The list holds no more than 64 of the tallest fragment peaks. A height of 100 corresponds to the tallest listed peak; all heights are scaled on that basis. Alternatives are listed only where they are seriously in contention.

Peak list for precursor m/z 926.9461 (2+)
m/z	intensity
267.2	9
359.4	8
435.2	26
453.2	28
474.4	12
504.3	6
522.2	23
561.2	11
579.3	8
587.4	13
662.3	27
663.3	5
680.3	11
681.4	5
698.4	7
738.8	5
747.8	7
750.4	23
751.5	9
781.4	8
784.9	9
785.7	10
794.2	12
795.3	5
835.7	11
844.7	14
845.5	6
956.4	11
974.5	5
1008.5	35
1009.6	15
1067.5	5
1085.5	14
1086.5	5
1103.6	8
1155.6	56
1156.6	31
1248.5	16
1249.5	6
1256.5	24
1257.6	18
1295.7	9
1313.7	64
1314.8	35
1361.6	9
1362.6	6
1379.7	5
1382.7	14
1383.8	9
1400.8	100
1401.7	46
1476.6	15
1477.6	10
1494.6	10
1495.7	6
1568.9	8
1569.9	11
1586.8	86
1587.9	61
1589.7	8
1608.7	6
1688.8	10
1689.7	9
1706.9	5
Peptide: EHWSGTFEEYLDLVK
Confidence in the match: firm, 99%
Calculated mass: 1851.8679 Da
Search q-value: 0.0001
Measured neutral mass: 1851.878 Da
Ions assigned: b2 (267.2), y3 (359.4), b3-H2O (435.2), b3 (453.2), y4 (474.4), b4-H2O (522.2), b5-H2O (579.3), y5 (587.4), b6-H2O (680.3), b6-H2O M+1 (681.4), b6 (698.4), b12-H2O²⁺ (738.8), b12²⁺ (747.8), y6 (750.4), y6 M+1 (751.5), y13-H2O²⁺ (784.9), y13²⁺ (794.2), b8-H2O (956.4), b8 (974.5), y8 (1008.5), y8 M+1 (1009.6), b9-H2O (1085.5), b9-H2O M+1 (1086.5), b9 (1103.6), y9 (1155.6), y9 M+1 (1156.6), b10-H2O (1248.5), y10 (1256.5), y10 M+1 (1257.6), y11-H2O (1295.7), y11 (1313.7), y11 M+1 (1314.8), b11-H2O (1361.6), b11 (1379.7), y12-H2O (1382.7), y12-H2O M+1 (1383.8), y12 (1400.8), y12 M+1 (1401.7), b12-H2O (1476.6), b12-H2O M+1 (1477.6), b12 (1494.6), b12 M+1 (1495.7), y13-H2O (1568.9), y13 (1586.8), y13 M+1 (1587.9), b13-H2O (1589.7), b14-H2O (1688.8), b14-H2O M+1 (1689.7)

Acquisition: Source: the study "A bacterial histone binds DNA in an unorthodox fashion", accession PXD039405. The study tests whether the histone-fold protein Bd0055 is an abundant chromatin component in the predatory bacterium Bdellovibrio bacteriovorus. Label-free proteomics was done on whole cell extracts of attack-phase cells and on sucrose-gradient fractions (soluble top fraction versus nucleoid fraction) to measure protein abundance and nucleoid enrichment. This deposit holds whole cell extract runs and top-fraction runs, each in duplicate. Sample details: organism: Bdellovibrio bacteriovorus; material: cells; extract: sucrose gradient top fraction (soluble cytosolic proteins); method: LTQ Orbitrap Velos, CID, 120 min stepped gradient. Proteins were subjected to digestion with trypsin. Fragmentation method: CID. Fragment masses are of low resolution, good to about 0.5 m/z.